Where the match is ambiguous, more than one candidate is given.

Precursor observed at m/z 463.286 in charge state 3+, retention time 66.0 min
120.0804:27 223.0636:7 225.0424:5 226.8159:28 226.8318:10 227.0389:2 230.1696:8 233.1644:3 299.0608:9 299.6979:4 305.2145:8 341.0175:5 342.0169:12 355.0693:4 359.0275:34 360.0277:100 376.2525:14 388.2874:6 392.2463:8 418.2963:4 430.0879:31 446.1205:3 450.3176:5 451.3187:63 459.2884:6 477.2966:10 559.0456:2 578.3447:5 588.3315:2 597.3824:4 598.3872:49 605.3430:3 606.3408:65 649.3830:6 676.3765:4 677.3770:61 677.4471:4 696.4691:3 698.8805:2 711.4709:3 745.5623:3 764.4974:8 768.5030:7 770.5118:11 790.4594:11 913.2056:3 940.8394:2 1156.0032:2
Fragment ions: {"451.3187": "y_1", "598.3872": "y_2", "299.6979": "y_2^2+", "711.4709": "y_3", "376.2525": "b_1", "477.2966": "b_2", "606.3408": "b_3", "677.3770": "b_4", "790.4594": "b_5", "764.4974": "y_4-H2O", "459.2884": "b_2-H2O", "588.3315": "b_3-H2O", "578.3447": "a_3", "649.3830": "a_4", "120.0804": "immonium F", "305.2145": "intact tag"}
ID: [+304.2071]-ATEALFK[+304.2071], 99%
Modified residues: a TMTpro tag on the N-terminus and a TMTpro tag on K7
Matched intensity: 51%
Order taken from the database: none

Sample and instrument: Enzymatic digestion was performed using trypsin. What were the spectra measured on? Orbitrap Fusion Lumos.